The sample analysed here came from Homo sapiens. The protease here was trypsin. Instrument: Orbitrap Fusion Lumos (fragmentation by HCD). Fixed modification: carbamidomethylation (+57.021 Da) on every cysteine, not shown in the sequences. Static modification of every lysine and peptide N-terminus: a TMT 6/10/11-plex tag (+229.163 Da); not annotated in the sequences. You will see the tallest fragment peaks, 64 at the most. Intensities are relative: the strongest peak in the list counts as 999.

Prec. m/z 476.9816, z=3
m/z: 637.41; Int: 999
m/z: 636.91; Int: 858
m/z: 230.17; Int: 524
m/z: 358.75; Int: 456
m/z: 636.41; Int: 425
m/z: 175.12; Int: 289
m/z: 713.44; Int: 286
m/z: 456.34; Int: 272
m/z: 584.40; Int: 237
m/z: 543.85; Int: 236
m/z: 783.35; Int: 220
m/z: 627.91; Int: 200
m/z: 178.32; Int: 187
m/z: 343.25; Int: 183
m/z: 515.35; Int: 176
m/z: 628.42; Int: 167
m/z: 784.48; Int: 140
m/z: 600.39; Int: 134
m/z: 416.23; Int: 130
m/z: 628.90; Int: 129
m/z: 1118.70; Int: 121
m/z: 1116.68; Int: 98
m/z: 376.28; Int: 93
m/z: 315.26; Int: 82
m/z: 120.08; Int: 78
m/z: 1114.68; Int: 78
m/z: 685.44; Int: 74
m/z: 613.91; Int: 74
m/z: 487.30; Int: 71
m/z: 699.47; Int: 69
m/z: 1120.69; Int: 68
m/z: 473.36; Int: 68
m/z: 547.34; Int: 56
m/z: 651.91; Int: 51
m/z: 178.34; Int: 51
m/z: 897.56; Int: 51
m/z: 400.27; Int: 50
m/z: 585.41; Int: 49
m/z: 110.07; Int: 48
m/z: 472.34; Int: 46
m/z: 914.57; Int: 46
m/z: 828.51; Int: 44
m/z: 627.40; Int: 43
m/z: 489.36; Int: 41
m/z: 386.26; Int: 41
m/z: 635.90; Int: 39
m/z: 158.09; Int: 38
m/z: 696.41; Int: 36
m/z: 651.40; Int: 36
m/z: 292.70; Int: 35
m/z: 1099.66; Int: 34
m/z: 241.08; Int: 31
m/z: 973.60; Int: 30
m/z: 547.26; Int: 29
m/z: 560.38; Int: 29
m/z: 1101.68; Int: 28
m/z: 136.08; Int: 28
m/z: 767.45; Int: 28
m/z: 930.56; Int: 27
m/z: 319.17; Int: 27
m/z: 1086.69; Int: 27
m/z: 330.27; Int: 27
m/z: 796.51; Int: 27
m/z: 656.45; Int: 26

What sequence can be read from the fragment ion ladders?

Precursor m/z 476.9816, charge 3+, neutral mass 1427.923 Da.

y series | from C-terminus | start H2O + H+ (19.018):
y1 175.12: +156.10 = R
y 973.60: +798.48 = a gap that this step does not resolve
y 1086.69: +113.09 = L/I
What is left from the last y ion to MH+: 342.24 = L/I with the terminal +229.16

Reading the b ions from the N-terminus, with a proton (1.007) as the start:
b1 343.25: +342.24 = L/I with the terminal +229.16
b2 456.34: +113.09 = L/I
b3 584.40: +128.06 = Q
b4 713.44: +129.04 = E
b5 784.48: +71.04 = A
b6 897.56: +113.08 = L/I
Gap between the last b ion and the whole peptide (MH+, less water): 513.36 = possibly K(+229.16) + R

The complement of y 175.12 lies 357.26 from b 897.56: K(+229.16)

The matched peptide reads LLQEALKR and has a calculated mass of 1427.923 Da. The steps do not tell L from I, so the letters chosen there are not shown by the ladders.

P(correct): 99%
Fragment assignments:
230.17 whole tag
358.75 y4++
175.12 y1
713.44 b4
456.34 b2
584.40 b3
543.85 y7++
627.91 b7++
343.25 b1
515.35 y2-NH3
784.48 b5
315.26 a1
685.44 a4
487.30 y6++
699.47 y4-NH3
897.56 b6
828.51 y5-NH3
158.09 y1-NH3
696.41 b4-NH3
973.60 y6
767.45 b5-NH3
1086.69 y7